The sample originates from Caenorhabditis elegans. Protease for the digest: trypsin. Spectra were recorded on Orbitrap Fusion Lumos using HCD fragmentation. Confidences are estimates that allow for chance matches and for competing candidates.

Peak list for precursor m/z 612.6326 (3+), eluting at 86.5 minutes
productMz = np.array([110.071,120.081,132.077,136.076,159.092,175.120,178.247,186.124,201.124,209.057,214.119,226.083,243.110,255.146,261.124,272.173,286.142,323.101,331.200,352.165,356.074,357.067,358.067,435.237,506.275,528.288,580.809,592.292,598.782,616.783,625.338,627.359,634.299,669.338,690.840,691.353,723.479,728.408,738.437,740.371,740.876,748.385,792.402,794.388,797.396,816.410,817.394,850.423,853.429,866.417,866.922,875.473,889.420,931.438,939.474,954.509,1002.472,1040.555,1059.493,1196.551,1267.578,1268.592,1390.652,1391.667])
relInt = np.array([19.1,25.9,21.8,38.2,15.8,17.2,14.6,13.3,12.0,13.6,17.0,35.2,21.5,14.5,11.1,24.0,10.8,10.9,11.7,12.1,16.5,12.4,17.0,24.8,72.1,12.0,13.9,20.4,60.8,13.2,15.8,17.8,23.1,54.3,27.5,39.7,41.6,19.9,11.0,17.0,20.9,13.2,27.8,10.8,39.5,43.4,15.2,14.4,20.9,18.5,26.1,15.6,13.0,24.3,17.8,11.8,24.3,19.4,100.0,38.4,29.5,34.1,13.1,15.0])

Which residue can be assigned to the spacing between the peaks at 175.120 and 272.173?
The gap equals 97.053 and corresponds to proline (P), which has a residue mass of 97.053.

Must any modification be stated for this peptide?
No, none.

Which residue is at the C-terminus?
It is arginine (R).

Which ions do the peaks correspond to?
110.071 imm H; 120.081 imm F; 136.076 imm Y; 175.120 y1; 186.124 internal NV-CO; 214.119 internal NV; 226.083 b2-NH3; 243.110 b2; 255.146 y2-NH3; 261.124 internal YP; 272.173 y2; 435.237 y3; 506.275 y4; 598.782 y10^2+; 634.299 y11^2+; 669.338 y5; 690.840 y12^2+; 740.371 y13^2+; 740.876 y13^2+ isotope; 797.396 y14^2+; 816.410 y6; 817.394 b8-NH3; 931.438 y7; 1002.472 y8; 1059.493 y9; 1196.551 y10; 1267.578 y11; 1268.592 y11 isotope

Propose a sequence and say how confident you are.
NQNVIAHGADFYAYPR
Probability: 99%

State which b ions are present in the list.
b2.

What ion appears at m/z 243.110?
Peak m/z 243.110 -> b2: the first 2 residues (NQ), charge 1+.

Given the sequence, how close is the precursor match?
Theoretical m/z = 612.6323, thus error = +0.5 ppm.